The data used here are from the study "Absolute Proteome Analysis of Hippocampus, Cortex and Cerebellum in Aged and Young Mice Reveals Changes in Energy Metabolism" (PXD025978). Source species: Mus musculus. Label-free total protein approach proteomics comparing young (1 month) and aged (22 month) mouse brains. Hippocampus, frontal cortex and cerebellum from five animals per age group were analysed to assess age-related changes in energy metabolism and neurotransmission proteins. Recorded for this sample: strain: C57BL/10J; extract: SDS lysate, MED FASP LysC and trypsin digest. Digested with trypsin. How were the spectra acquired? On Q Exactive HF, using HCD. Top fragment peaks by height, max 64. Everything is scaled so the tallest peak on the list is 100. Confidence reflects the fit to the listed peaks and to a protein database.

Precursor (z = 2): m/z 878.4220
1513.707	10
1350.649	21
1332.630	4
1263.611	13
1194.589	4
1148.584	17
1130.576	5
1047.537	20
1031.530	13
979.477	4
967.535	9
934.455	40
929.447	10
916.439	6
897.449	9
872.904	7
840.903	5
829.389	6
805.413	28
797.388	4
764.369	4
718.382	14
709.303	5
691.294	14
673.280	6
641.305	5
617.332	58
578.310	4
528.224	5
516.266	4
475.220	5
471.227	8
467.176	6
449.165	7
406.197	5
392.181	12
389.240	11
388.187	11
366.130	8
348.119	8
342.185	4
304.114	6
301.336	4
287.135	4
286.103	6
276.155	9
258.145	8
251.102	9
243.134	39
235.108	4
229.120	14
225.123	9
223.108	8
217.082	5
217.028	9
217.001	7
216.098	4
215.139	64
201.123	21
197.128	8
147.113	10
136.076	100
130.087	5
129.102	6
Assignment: EIYSDTLESTPMLEK - very strong, 99%
Mods: none
Molecular formula: C76H122N16O29S
Mass error: +0.6 ppm
Backbone bonds with an ion: 12 of 14
Protein: Inositol polyphosphate-5-phosphatase A (Inpp5a, Q7TNC9)
Species: Mus musculus
Precursor neutral mass: 1754.829 Da
Fragment assignments: 136.076 -> imm Y; 215.139 -> a2; 617.332 -> y5; 934.455 -> y8; 243.134 -> b2; 805.413 -> y7; 1350.649 -> y12; 1047.537 -> y9; 1148.584 -> y10; 718.382 -> y6; 691.294 -> b6-H2O; 1263.611 -> y11; 388.187 -> b3-H2O; 389.240 -> y3; 1513.707 -> y13; 147.113 -> y1; 276.155 -> y2; 251.102 -> int. YS; 225.123 -> b2-H2O; 223.108 -> int. YS-CO; 258.145 -> y2-H2O; 366.130 -> int. YSD; 471.227 -> int. PMLE; 348.119 -> int. YSD-H2O; 467.176 -> int. YSDT; 129.102 -> y1-H2O; 916.439 -> y8-H2O; 304.114 -> int. SDT; 286.103 -> int. SDT-H2O; 406.197 -> b3; 217.082 -> int. DT; 130.087 -> y1-NH3; 709.303 -> b6; 1130.576 -> y10-H2O; 475.220 -> b4-H2O; 342.185 -> int. PML; 1332.630 -> y12-H2O
Further peaks fit a co-eluting peptide: DLYANTVLSGGTTM[+15.9949]YPGIADRM[+15.9949]QK [z=3] - 229.120 -> b2; 392.181 -> b3; 578.310 -> y4; 764.369 -> y6; 1031.530 -> y9; 1194.589 -> y10